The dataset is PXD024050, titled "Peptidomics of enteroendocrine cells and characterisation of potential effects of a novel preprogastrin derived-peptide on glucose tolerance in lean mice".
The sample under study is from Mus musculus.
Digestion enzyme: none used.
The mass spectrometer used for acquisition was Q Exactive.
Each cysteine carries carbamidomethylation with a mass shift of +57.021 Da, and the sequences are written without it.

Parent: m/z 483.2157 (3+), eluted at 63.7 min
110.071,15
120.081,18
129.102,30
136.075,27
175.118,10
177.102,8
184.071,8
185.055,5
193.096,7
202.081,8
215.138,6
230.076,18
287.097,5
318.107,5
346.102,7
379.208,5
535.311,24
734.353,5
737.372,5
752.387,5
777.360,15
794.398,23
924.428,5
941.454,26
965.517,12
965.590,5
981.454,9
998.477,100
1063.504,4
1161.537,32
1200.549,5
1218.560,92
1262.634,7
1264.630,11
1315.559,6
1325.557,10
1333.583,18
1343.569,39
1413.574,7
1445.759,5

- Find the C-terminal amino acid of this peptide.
  Arginine, i.e. R.

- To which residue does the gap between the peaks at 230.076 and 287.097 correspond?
  The gap equals 57.021 and corresponds to glycine (G), which has a residue mass of 57.021.

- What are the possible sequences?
  NDGYGFGSDRFGR
Reliability: 99%

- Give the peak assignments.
  120.08,imm(F)
136.08,imm(Y)
175.12,y1
202.08,a2
230.08,b2
287.10,b3
379.21,y3
535.31,y4
737.37,y6
777.36,y7-17
924.43,y8-17
941.45,y8
981.45,y9-17
998.48,y9
1161.54,y10
1200.55,y11-18
1218.56,y11
1333.58,y12

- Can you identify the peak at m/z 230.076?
  mz=230.076; ion=b2; description=the first 2 residues (ND), charge 1+

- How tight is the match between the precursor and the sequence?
  From the calculated m/z, 483.2165, an error of -1.6 ppm follows.